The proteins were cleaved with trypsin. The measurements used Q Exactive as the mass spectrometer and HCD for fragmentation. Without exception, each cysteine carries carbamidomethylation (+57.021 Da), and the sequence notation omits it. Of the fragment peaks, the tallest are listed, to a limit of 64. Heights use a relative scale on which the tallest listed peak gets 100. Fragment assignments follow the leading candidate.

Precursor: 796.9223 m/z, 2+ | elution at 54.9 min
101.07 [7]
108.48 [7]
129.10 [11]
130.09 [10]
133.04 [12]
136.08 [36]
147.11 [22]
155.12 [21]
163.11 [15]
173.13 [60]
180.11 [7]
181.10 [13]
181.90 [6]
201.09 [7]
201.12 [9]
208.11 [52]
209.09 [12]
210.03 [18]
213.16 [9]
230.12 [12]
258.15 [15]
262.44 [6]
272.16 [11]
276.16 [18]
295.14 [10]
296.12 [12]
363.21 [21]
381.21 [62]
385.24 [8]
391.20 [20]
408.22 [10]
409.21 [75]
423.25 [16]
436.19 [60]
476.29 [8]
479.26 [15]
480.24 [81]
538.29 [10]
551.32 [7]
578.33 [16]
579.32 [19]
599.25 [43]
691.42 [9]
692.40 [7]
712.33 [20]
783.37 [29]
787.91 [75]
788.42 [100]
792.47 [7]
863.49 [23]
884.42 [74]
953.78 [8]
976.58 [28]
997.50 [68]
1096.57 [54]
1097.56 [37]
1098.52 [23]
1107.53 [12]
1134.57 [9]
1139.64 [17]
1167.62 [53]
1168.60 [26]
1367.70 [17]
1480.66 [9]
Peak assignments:
101.07,a1
129.10,y1-H2O
130.09,y1-NH3
133.04,C(cam) immonium
136.08,Y immonium
147.11,y1
173.13,int(SI-CO)
201.12,int(SI)
208.11,b2-H2O
209.09,b2-NH3
213.16,int(VI)
258.15,y2-H2O
272.16,int(SIA)
276.16,y2
295.14,b3-H2O
296.12,b3-NH3
408.22,b4-H2O
409.21,b4-NH3
436.19,y3
479.26,b5-H2O
480.24,b5-NH3
578.33,b6-H2O
579.32,b6-NH3
599.25,y4
691.42,b7-H2O
692.40,b7-NH3
712.33,y5
783.37,y6
787.91,precursor-H2O++
788.42,precursor-NH3++
792.47,b8-H2O
863.49,b9-H2O
884.42,y7
976.58,b10-H2O
997.50,y8
1096.57,y9
1139.64,b11-H2O
1167.62,y10
Peptide call: QPSIAVITALYCEK
Est. probability: 99%
Modifications: only the fixed ones | Calculated mass: 1591.8280 Da | Matched intensity: 75% | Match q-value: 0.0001 | Measured neutral mass: 1591.830 Da | Stretches of unproven order: Q1-I4